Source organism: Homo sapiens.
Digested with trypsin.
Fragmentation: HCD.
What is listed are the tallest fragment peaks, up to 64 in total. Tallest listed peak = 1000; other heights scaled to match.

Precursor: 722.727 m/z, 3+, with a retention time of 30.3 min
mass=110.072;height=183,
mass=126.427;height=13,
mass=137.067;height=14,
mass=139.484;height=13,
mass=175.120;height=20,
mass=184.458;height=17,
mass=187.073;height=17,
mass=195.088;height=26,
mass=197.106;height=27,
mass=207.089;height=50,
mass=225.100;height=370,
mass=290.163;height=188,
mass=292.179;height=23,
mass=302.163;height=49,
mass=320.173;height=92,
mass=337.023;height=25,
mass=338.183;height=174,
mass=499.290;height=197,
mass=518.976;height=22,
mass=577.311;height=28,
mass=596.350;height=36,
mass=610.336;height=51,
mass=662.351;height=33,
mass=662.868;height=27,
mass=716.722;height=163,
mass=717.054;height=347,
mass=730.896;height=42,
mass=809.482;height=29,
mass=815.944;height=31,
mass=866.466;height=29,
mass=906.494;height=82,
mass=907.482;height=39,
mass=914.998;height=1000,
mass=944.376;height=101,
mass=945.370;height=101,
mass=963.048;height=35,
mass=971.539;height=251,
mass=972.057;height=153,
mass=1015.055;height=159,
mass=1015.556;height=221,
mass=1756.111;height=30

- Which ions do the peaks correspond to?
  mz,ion
175.120,y_1+
499.290,y_5+
596.350,y_6+
809.482,y_8+
662.351,y_13++
730.896,y_14++
815.944,y_16++
866.466,y_17++
914.998,y_18++
610.336,y_18+++
971.539,y_19++
1015.055,y_20++
225.100,b_2+
338.183,b_3+
290.163,y_6-NH3++
906.494,y_18-NH3++
207.089,b_2-H2O+
320.173,b_3-H2O+
197.106,a_2+
716.722,precursor-H2O+++
717.054,precursor-NH3+++
187.073,internal EG
577.311,internal PTGLHA
110.072,immonium H
1015.556,y_20++ 13C

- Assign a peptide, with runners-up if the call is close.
  HSIPTGLHANLSEGRPVGPAR
Probability correct: 99%